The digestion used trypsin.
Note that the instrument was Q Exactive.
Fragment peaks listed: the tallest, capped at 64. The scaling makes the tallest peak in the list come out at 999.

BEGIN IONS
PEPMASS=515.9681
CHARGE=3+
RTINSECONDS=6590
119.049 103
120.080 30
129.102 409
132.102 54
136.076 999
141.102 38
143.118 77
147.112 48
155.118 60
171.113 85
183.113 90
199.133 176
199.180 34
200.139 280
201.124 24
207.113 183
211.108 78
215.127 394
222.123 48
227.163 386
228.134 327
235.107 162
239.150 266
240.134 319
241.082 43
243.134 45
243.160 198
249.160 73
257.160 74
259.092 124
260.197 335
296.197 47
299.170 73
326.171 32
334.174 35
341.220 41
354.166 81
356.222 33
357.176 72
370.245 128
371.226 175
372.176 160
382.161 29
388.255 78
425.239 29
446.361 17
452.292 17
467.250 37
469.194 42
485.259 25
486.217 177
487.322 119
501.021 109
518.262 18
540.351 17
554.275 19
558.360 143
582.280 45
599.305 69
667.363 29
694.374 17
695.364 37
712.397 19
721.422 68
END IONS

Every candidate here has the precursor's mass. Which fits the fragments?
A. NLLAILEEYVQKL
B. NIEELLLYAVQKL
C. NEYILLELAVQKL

Best fit: B

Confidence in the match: 99%
Matched peaks: [(132.10, "y1"), (136.08, "imm Y"), (143.12, "int AV-28"), (171.11, "int AV"), (200.14, "a2"), (207.11, "int YA-28"), (211.11, "b2-17"), (228.13, "b2"), (235.11, "int YA"), (241.08, "int EE-18"), (243.13, "int IE"), (257.16, "int QK"), (259.09, "int EE"), (260.20, "y2"), (299.17, "int AVQ"), (334.17, "int YAV"), (354.17, "int IEE-18"), (357.18, "b3"), (370.25, "y3-18"), (371.23, "y3-17"), (372.18, "int IEE"), (388.26, "y3"), (469.19, "b4-17"), (485.26, "int IEEL"), (486.22, "b4"), (487.32, "y4"), (558.36, "y5"), (582.28, "b5-17"), (599.31, "b5"), (694.37, "b6-18"), (695.36, "b6-17"), (721.42, "y6")]